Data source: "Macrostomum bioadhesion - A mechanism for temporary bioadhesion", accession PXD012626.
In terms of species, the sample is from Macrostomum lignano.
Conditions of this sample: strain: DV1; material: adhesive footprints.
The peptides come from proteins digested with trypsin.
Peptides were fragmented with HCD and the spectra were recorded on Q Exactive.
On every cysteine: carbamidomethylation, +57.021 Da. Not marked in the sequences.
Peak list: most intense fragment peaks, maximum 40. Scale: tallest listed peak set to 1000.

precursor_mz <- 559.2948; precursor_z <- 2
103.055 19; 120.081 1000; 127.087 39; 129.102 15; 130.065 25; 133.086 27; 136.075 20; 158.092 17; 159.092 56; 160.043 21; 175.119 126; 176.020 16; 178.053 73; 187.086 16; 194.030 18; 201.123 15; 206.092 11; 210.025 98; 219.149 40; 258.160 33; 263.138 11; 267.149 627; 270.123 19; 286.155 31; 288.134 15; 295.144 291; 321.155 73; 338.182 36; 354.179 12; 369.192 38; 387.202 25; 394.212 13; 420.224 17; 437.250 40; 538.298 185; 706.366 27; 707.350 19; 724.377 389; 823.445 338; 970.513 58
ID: FFVWTVYR, probability 99%
Chemical formula: C58H76N12O11; Explained intensity: 89%; Backbone bonds with an ion: 7 of 7; Residues the ladder does not order: none
Fragment annotation: 120.081 -> F immonium, 136.075 -> Y immonium, 158.092 -> y1-NH3, 159.092 -> W immonium, 175.119 -> y1, 201.123 -> internal-TV, 258.160 -> internal-VW-CO, 263.138 -> internal-VY, 267.149 -> a2, 270.123 -> internal-WT-H2O, 286.155 -> internal-VW, 288.134 -> internal-WT, 295.144 -> b2, 321.155 -> y2-NH3, 338.182 -> y2, 354.179 -> y5-NH3++, 369.192 -> internal-VWT-H2O, 387.202 -> internal-VWT, 394.212 -> b3, 420.224 -> y3-NH3, 437.250 -> y3, 538.298 -> y4, 706.366 -> y5-H2O, 707.350 -> y5-NH3, 724.377 -> y5, 823.445 -> y6, 970.513 -> y7